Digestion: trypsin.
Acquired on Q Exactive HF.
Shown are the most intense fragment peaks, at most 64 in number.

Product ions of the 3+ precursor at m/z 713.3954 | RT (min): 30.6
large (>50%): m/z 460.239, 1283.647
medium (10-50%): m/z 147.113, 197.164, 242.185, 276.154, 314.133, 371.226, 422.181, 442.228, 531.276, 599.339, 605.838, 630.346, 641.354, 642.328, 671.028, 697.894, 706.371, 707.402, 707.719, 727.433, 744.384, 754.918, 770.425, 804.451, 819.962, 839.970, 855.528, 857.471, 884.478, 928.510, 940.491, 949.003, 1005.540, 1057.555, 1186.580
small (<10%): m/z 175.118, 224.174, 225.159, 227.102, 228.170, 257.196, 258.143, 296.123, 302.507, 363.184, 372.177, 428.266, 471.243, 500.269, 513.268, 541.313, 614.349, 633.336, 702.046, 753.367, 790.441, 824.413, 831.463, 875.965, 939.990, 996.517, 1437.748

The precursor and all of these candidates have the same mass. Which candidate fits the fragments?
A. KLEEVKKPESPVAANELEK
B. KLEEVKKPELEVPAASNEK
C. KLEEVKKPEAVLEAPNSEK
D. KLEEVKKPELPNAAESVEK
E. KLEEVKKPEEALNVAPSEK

Option E: KLEEVKKPEEALNVAPSEK.

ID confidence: 0.99
Peak identities: 147.11 is y1, 224.17 is b2-18, 225.16 is b2-17, 227.10 is internal PE, 228.17 is internal VK, 242.19 is b2, 257.20 is internal KK, 258.14 is y2-18, 276.15 is y2, 296.12 is internal PSE-18, 314.13 is internal PSE, 363.18 is y3, 371.23 is b3, 372.18 is internal LEE, 428.27 is b7^2, 442.23 is y4-18, 460.24 is y4, 471.24 is internal LEEV, 500.27 is b4, 513.27 is y5-18, 531.28 is y5, 541.31 is b9^2, 599.34 is b5, 605.84 is b10^2, 630.35 is y6, 641.35 is b11^2, 642.33 is y12^2, 697.89 is b12^2, 706.37 is y13^2, 707.40 is prec-18^3, 707.72 is prec-17^3, 727.43 is b6, 744.38 is y7, 754.92 is b13^2, 770.43 is y14^2, 804.45 is b14^2, 819.96 is y15^2, 831.46 is b15-17^2, 839.97 is b15^2, 855.53 is b7, 857.47 is y8, 875.97 is y16-17^2, 884.48 is y16^2, 928.51 is y9, 939.99 is y17-18^2, 940.49 is y17-17^2, 949.00 is y17^2, 996.52 is b18^2, 1005.54 is y18^2, 1057.56 is y10, 1186.58 is y11, 1283.65 is y12